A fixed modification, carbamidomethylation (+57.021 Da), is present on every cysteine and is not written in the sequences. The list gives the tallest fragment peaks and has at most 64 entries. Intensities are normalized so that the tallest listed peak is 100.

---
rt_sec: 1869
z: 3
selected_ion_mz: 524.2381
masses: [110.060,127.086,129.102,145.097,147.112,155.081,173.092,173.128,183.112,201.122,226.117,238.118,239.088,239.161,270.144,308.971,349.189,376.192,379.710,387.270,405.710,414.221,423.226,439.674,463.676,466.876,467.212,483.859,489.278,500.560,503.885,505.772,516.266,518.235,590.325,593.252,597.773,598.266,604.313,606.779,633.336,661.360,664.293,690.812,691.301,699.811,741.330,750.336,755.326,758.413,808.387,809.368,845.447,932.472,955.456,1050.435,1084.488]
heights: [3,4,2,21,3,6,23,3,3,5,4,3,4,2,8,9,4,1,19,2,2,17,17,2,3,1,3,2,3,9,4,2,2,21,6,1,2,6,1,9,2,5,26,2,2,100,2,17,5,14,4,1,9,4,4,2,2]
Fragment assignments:
699.811	y12++
664.293	y11++
173.092	b2
518.235	prec-H2O+++
145.097	a2
750.336	y13++
500.560	y13+++
606.779	y10++
155.081	b2-H2O
598.266	y10-NH3++
201.122	y2-NH3
349.189	y3
955.456	y8
226.117	b3-H2O
808.387	y7
147.112	y1
597.773	y10-H2O++
1084.488	y9
741.330	y13-H2O++
690.812	y12-H2O++
129.102	y1-H2O
691.301	y12-NH3++
466.876	y12+++
593.252	y5
Shortlist:
#1 ATADQEFSKEDMAK: confident, 99%
Modifications: none
Formula: C65H103N17O26S
Calculated monoisotopic mass: 1569.6981 Da
Explained intensity: 63%
Observed mass: 1569.692 Da

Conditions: Species of origin: Homo sapiens. Ions fragmented via HCD.